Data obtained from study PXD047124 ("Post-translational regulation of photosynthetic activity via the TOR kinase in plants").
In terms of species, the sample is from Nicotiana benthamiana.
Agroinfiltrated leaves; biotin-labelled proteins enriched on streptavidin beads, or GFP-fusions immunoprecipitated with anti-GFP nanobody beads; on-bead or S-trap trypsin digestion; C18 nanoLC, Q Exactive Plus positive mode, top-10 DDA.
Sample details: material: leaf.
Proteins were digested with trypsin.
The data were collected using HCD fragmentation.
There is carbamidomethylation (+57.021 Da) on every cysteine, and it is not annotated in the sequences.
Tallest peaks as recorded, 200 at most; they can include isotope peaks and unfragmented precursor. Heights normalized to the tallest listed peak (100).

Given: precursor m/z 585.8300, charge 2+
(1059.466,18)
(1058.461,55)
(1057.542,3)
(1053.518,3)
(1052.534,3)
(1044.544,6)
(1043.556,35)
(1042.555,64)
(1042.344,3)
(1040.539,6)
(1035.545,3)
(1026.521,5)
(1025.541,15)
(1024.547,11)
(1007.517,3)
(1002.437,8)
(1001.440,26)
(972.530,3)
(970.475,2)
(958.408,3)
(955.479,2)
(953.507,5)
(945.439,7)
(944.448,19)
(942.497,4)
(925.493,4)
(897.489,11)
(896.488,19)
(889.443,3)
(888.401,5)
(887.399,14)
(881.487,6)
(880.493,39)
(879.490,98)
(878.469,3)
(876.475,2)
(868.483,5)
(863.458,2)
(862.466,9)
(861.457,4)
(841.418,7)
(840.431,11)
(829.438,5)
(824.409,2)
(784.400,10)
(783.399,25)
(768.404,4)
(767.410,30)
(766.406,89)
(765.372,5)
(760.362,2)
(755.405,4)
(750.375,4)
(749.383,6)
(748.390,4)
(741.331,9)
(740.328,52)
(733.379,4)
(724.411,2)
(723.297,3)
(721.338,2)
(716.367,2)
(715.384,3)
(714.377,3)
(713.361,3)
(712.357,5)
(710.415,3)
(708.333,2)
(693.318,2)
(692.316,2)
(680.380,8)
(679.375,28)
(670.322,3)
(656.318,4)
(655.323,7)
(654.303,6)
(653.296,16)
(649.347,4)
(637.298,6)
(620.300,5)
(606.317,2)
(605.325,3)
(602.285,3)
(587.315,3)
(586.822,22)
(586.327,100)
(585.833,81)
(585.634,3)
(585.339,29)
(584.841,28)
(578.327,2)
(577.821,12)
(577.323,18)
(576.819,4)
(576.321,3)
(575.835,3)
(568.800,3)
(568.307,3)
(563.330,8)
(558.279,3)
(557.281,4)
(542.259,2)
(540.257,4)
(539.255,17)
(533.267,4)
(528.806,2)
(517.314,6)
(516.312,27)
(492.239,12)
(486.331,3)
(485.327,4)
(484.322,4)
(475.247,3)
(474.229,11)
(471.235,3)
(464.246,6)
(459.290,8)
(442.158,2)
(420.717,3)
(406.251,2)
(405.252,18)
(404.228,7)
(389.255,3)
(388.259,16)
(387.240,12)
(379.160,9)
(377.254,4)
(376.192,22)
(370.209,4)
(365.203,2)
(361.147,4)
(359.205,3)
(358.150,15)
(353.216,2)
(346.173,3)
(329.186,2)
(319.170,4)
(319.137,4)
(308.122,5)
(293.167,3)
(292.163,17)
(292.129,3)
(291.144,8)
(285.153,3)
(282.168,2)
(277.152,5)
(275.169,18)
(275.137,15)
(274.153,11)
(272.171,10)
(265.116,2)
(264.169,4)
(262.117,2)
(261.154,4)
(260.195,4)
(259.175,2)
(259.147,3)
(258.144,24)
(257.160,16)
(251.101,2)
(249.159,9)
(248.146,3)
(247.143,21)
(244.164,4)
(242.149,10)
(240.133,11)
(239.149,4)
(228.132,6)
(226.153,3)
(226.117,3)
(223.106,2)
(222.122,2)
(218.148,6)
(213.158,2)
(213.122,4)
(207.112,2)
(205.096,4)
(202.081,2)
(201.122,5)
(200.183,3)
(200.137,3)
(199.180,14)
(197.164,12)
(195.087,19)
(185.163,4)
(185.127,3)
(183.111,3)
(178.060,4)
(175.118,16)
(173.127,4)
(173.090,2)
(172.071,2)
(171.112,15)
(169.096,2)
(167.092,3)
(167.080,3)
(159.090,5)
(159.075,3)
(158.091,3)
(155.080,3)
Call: KYISYGALQK - 0.99
Mass error: +0.8 ppm; Intensity explained: 43%; Bonds covered: 9 of 9; Order taken from the database: none
Annotation: 173.127 (int IS-CO), 183.111 (int IS-H2O), 185.127 (int AL), 201.122 (int IS), 223.106 (int SY-CO), 242.149 (int LQ), 249.159 (int YI-CO), 251.101 (int SY), 257.160 (y2-H2O), 258.144 (y2-NH3), 259.147 (y2-NH3 M+1), 264.169 (a2), 274.153 (b2-H2O), 275.137 (b2-NH3), 275.169 (y2), 277.152 (int YI), 292.129 (int YGA), 292.163 (b2), 293.167 (b2 M+1), 308.122 (int SYG), 319.170 (b5-H2O 2+), 370.209 (int GALQ), 377.254 (a3), 379.160 (int SYGA), 387.240 (b3-H2O), 388.259 (y3), 405.252 (b3), 406.251 (b3 M+1), 459.290 (y4), 475.247 (b4-NH3), 516.312 (y5), 517.314 (y5 M+1), 576.819 (p-H2O 2+), 577.323 (p-NH3 2+), 577.821 (p-NH3 2+ M+1), 578.327 (p-NH3 2+ M+2), 679.375 (y6), 680.380 (y6 M+1), 712.357 (b6), 713.361 (b6 M+1), 748.390 (y7-H2O), 749.383 (y7-NH3), 755.405 (a7), 766.406 (y7), 767.410 (y7 M+1), 783.399 (b7), 784.400 (b7 M+1), 862.466 (y8-NH3), 878.469 (b8-H2O), 879.490 (y8), 880.493 (y8 M+1), 896.488 (b8), 897.489 (b8 M+1), 1007.517 (b9-NH3), 1024.547 (b9), 1025.541 (y9-NH3), 1042.555 (y9), 1043.556 (y9 M+1)
Another precursor seems to contribute: LGGGFSNYGGSR (2+, m/z 586.28): 171.112 (b2), 175.118 (y1), 228.132 (b3), 285.153 (b4), 376.192 (y4), 539.255 (y5), 653.296 (y6), 740.328 (y7), 887.399 (y8), 1001.440 (y10), 1058.461 (y11)